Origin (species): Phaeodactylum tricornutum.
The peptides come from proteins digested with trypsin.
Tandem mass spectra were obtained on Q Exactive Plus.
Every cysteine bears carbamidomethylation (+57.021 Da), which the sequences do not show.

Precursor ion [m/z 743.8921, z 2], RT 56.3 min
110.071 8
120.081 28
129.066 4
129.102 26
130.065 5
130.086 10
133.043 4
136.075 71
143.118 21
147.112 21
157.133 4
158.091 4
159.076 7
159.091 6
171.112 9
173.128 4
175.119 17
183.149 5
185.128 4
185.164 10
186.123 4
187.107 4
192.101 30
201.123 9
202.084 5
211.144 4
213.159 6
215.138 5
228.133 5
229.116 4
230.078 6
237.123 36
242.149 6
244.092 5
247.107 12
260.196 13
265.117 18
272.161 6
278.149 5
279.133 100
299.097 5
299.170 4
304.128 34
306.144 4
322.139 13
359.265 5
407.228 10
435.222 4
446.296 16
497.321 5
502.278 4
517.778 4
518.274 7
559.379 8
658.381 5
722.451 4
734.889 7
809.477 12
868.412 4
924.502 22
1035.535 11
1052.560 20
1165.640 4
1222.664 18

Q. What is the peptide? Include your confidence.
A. {"YTGLQDSYLSVIK": "99%"}

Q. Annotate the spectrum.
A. 147.112 (y1), 260.196 (y2), 359.265 (y3), 446.296 (y4), 559.379 (y5), 809.477 (y7), 924.502 (y8), 1052.560 (y9), 1165.640 (y10), 1222.664 (y11), 265.117 (b2), 322.139 (b3), 435.222 (b4), 129.102 (y1-H2O), 130.086 (y1-NH3), 1035.535 (y9-NH3), 517.778 (y9-H2O++), 518.274 (y9-NH3++), 247.107 (b2-H2O), 304.128 (b3-H2O), 237.123 (a2), 407.228 (a4), 734.889 (p-H2O++), 143.118 (internal GL-CO), 159.076 (internal TG), 171.112 (internal GL), 173.128 (internal LS-CO), 185.164 (internal VI-CO), 187.107 (internal SV), 201.123 (internal LS), 213.159 (internal VI), 242.149 (internal LQ), 244.092 (internal QD), 272.161 (internal TGL), 299.170 (internal GLQ), 136.075 (immonium Y)

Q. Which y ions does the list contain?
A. y1, y2, y3, y4, y5, y7, y8, y9, y10 and y11.